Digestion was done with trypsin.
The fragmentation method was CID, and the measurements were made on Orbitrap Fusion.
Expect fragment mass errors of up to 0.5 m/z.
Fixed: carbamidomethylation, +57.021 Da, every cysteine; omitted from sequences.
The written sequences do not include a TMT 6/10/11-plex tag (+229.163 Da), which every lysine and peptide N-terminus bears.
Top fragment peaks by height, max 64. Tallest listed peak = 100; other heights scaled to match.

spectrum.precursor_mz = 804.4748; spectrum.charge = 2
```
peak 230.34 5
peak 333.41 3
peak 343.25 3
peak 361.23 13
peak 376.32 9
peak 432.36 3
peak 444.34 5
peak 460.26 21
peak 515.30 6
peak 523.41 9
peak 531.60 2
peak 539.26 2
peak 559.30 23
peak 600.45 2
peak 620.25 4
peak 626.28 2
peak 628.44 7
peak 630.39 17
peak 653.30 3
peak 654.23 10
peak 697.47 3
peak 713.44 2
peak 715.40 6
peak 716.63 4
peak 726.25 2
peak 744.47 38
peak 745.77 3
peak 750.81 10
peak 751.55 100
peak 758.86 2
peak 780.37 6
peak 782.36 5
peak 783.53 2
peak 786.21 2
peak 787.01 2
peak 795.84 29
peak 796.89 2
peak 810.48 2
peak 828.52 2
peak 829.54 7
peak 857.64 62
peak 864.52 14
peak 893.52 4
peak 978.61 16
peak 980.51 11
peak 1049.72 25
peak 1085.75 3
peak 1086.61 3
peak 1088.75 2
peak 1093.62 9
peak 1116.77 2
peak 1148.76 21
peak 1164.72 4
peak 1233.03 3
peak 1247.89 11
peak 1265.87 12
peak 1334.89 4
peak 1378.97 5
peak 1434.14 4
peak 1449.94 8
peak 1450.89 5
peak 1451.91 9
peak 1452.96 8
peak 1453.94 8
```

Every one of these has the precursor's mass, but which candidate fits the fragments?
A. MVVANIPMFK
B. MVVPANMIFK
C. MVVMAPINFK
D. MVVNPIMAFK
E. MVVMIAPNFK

Candidate A, MVVANIPMFK. Matched b and y fragment ions: 18 for A, 10 for B, 11 for C, 10 for D and 10 for E.

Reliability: very high
Marked peaks: 333.41: a1, 361.23: b1, 376.32: y1, 432.36: a2, 460.26: b2, 523.41: y2, 559.30: b3, 630.39: b4, 654.23: y3, 744.47: b5, 751.55: y4, 795.84: precursor-H2O^2, 829.54: a6, 857.64: b6, 864.52: y5, 978.61: y6, 1049.72: y7, 1085.75: b8, 1148.76: y8, 1247.89: y9